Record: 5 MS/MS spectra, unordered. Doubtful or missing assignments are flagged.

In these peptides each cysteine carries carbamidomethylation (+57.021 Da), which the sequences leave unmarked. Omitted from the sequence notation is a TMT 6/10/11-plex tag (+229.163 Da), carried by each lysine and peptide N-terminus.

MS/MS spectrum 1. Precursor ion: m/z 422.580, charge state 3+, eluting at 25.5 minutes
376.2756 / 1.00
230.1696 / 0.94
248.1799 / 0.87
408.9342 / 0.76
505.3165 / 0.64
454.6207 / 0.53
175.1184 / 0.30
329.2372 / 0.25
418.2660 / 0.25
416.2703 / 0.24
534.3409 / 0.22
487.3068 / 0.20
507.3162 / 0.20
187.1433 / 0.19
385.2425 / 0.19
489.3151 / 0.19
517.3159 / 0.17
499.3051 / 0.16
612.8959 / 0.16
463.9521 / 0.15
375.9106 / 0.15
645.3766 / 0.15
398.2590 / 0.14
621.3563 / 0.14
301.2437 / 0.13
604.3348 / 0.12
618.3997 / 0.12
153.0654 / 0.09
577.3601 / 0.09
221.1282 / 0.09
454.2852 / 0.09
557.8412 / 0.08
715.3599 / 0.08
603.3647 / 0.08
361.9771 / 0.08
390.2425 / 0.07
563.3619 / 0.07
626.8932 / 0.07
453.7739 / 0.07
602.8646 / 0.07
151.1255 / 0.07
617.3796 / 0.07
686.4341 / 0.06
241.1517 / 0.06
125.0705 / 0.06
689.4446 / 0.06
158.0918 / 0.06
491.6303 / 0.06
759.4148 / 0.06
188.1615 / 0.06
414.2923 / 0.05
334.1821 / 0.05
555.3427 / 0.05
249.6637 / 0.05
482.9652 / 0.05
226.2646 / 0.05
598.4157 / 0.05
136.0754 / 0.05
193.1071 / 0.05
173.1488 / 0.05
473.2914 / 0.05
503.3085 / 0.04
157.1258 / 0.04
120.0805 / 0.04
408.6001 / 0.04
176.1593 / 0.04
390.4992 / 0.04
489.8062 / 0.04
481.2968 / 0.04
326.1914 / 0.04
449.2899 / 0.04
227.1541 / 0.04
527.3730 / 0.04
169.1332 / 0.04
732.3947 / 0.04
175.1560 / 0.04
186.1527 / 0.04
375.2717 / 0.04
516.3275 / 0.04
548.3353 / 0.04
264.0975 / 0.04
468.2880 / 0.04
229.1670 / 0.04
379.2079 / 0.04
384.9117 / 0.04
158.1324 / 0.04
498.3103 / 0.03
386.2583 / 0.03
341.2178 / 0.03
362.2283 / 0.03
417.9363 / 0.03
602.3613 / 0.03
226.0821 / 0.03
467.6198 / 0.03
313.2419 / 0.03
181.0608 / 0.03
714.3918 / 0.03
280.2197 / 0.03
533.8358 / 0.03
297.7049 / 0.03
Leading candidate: VSTQNMK (prob. 0.98)
Share of listed intensity explained: 33% | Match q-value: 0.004 | Organism: Homo sapiens | Measured neutral mass: 1264.718 Da
Fragment ions: 376.2756 y1, 507.3162 y2, 621.3563 y3, 329.2372 b1, 416.2703 b2, 517.3159 b3, 645.3766 b4, 759.4148 b5, 604.3348 y3-NH3, 732.3947 y4-NH3, 398.2590 b2-H2O, 499.3051 b3-H2O, 301.2437 a1, 489.3151 a3, 617.3796 a4, 230.1696 whole tag

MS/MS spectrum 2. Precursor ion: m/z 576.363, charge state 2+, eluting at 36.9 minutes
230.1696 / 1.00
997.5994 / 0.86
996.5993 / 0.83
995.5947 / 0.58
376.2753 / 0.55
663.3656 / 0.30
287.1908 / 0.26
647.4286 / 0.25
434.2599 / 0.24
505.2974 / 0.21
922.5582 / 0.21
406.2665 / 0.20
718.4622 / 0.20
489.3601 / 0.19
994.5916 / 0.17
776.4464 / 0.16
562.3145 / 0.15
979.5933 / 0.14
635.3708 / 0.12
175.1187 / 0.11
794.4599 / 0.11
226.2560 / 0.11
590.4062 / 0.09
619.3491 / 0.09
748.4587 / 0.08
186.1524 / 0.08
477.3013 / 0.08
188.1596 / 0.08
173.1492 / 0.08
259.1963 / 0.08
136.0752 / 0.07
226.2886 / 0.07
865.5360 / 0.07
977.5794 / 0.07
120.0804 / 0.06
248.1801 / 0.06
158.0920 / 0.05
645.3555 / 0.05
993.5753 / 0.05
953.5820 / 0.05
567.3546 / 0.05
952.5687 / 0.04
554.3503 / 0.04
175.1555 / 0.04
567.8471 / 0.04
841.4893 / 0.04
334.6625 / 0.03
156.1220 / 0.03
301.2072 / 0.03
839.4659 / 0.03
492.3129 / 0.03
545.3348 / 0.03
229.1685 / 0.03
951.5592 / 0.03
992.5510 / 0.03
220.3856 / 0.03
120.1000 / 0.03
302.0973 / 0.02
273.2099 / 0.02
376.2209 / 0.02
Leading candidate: GFAGTLK (prob. 0.40); FGAGTLK (prob. 0.30)
These differ by one swap of neighbours.
Measured neutral mass: 1150.711 Da
Fragment ions, taking the likeliest candidate: 376.2753 y1, 489.3601 y2, 590.4062 y3, 647.4286 y4, 718.4622 y5, 865.5360 y6, 287.1908 b1, 434.2599 b2, 505.2974 b3, 562.3145 b4, 663.3656 b5, 776.4464 b6, 645.3555 b5-H2O, 259.1963 a1, 406.2665 a2, 477.3013 a3, 635.3708 a5, 748.4587 a6, 567.3546 prec-H2O(2+), 567.8471 prec-NH3(2+), 120.0804 immonium F, 230.1696 whole tag

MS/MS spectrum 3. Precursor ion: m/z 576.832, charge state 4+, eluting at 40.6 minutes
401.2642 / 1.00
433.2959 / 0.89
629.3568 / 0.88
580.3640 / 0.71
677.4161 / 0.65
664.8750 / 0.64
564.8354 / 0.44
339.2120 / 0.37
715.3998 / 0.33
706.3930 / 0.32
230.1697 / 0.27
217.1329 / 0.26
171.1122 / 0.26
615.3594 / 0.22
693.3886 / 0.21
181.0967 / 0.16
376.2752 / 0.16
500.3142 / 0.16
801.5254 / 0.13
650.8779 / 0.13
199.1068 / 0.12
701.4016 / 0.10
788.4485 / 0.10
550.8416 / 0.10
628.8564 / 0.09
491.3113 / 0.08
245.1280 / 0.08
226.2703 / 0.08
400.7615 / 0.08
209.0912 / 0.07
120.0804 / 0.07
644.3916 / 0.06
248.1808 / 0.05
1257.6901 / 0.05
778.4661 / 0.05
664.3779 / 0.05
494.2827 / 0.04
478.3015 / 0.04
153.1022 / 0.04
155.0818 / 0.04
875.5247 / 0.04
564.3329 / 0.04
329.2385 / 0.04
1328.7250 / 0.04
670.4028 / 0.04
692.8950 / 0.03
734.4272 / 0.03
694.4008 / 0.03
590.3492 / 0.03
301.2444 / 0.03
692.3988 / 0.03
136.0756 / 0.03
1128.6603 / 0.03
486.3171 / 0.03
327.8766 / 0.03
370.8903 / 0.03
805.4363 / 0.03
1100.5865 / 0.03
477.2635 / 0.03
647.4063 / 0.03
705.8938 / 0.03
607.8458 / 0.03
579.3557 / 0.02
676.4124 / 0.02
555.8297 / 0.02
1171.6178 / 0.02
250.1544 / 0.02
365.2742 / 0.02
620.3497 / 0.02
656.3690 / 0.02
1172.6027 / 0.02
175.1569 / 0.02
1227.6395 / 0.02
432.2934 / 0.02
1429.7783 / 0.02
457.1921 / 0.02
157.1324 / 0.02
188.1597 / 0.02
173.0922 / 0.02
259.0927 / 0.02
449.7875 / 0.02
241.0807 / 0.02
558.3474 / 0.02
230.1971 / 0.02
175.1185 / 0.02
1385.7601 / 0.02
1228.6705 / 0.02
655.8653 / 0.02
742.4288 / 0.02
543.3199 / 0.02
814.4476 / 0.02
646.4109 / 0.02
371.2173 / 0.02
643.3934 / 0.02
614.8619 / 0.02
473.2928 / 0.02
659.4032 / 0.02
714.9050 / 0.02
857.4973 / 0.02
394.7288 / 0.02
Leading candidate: VKDPTEEATPTPFGK (prob. 0.99)
Share of listed intensity explained: 77% | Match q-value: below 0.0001 | Organism: Homo sapiens | Measured neutral mass: 2303.299 Da
Fragment ions: 376.2752 y1, 433.2959 y2, 580.3640 y3, 677.4161 y4, 339.2120 y4(2+), 778.4661 y5, 875.5247 y6, 329.2385 b1, 801.5254 b3, 401.2642 b3(2+), 449.7875 b4(2+), 500.3142 b5(2+), 1128.6603 b6, 564.8354 b6(2+), 629.3568 b7(2+), 664.8750 b8(2+), 1429.7783 b9, 715.3998 b9(2+), 814.4476 b11(2+), 659.4032 y4-H2O, 491.3113 b5-H2O(2+), 555.8297 b6-H2O(2+), 620.3497 b7-H2O(2+), 655.8653 b8-H2O(2+), 706.3930 b9-H2O(2+), 805.4363 b11-H2O(2+), 301.2444 a1, 155.0818 int AT-H2O, 171.1122 int PT-CO, 173.0922 int AT, 181.0967 int PT-H2O, 199.1068 int PT, 217.1329 int PF-CO, 241.0807 int EE-H2O, 245.1280 int PF, 259.0927 int EE, 457.1921 int PTEE, 473.2928 int KD, 120.0804 immonium F, 230.1697 whole tag, 656.3690 b8-H2O(2+) 13C

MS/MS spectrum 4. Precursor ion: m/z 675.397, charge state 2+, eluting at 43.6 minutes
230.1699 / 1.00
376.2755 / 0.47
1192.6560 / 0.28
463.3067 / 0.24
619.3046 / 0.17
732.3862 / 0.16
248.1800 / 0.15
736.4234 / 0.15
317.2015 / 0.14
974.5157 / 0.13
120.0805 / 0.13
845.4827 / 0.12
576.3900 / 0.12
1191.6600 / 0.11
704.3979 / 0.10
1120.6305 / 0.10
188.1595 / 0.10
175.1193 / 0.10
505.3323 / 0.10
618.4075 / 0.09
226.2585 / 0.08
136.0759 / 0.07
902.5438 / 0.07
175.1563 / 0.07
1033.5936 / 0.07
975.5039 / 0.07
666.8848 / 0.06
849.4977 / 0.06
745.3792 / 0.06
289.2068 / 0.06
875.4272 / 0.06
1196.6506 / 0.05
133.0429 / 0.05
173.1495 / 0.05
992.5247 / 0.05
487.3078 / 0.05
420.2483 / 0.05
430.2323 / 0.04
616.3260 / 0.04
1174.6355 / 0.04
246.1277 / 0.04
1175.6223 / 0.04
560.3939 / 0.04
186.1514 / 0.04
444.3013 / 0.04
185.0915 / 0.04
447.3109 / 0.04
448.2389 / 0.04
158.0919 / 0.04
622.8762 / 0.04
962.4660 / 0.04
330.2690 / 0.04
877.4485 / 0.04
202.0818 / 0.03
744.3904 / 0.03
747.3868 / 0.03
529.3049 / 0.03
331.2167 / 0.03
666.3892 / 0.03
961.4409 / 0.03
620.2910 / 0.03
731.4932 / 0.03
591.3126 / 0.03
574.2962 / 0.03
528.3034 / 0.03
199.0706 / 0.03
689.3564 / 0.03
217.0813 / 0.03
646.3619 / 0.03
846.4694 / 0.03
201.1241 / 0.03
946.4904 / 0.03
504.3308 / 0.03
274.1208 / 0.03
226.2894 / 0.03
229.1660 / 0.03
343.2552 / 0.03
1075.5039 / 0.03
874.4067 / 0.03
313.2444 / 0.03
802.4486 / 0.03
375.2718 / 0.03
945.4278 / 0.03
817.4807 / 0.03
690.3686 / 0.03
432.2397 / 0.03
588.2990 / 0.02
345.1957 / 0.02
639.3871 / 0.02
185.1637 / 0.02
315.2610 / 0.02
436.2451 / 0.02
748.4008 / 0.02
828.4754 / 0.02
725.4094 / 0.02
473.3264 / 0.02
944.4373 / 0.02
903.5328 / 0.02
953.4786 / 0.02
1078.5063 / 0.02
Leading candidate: SMGNLLEK (prob. 0.98)
Share of listed intensity explained: 43% | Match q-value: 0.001 | Organism: Homo sapiens | Measured neutral mass: 1348.779 Da
Fragment ions: 376.2755 y1, 618.4075 y3, 731.4932 y4, 902.5438 y6, 1033.5936 y7, 317.2015 b1, 448.2389 b2, 619.3046 b4, 732.3862 b5, 845.4827 b6, 974.5157 b7, 487.3078 y2-H2O, 430.2323 b2-H2O, 289.2068 a1, 420.2483 a2, 591.3126 a4, 704.3979 a5, 817.4807 a6, 666.3892 prec-H2O(2+), 666.8848 prec-NH3(2+), 230.1699 whole tag

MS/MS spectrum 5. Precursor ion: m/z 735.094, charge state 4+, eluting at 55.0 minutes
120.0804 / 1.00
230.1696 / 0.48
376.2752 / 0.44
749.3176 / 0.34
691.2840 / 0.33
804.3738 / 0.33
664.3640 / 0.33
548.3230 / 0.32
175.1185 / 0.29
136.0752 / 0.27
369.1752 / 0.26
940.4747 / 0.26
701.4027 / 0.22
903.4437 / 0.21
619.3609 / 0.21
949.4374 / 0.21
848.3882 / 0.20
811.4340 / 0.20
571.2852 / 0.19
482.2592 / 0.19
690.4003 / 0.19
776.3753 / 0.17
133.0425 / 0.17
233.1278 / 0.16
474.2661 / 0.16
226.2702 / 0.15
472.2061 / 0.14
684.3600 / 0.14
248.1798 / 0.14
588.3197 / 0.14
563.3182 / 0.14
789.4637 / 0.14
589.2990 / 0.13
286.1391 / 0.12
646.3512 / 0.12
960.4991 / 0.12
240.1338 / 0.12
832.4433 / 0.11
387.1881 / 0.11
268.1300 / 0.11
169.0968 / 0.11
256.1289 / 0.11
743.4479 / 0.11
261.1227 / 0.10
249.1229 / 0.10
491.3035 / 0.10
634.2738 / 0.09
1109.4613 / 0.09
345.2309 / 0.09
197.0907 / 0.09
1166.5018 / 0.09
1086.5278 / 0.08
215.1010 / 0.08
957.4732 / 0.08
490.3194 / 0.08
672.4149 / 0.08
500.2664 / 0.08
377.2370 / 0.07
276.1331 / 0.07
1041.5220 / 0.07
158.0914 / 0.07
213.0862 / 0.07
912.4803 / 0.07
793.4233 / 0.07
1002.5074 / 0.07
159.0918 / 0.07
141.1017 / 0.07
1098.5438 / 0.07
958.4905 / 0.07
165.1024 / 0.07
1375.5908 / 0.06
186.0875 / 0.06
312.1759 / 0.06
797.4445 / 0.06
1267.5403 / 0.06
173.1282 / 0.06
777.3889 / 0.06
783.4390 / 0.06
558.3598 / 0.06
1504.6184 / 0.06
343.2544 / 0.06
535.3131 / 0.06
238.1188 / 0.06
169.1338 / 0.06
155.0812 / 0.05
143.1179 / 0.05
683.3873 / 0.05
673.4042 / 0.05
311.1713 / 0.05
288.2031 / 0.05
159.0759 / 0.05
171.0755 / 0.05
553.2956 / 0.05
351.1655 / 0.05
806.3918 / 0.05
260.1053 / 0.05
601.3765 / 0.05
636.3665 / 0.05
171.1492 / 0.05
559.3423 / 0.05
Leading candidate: DCEGIVVFQGVECEECLLVCHR (prob. 0.99)
Share of listed intensity explained: 33% | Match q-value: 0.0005 | Organism: Homo sapiens | Measured neutral mass: 2936.347 Da
Fragment ions: 175.1185 y1, 312.1759 y2, 472.2061 y3, 571.2852 y4, 286.1391 y4(2+), 684.3600 y5, 797.4445 y6, 957.4732 y7, 1086.5278 y8, 1375.5908 y10, 1504.6184 y11, 634.2738 b3, 691.2840 b4, 804.3738 b5, 903.4437 b6, 1002.5074 b7, 158.0914 y1-NH3, 776.3753 a5, 474.2661 int VVFQ, 120.0804 immonium F, 133.0425 immonium C(cam), 230.1696 whole tag

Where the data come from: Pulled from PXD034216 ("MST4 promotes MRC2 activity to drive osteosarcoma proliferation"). In terms of species, the sample is from Homo sapiens. Experimental condition: strain: SaOS-2; material: osteosarcoma cells; tmt mix: MST4 overexpression and empty vector control, three replicates each. Peptides were produced with trypsin as the protease. Spectra were acquired by HCD fragmentation; the instrument was Orbitrap Fusion.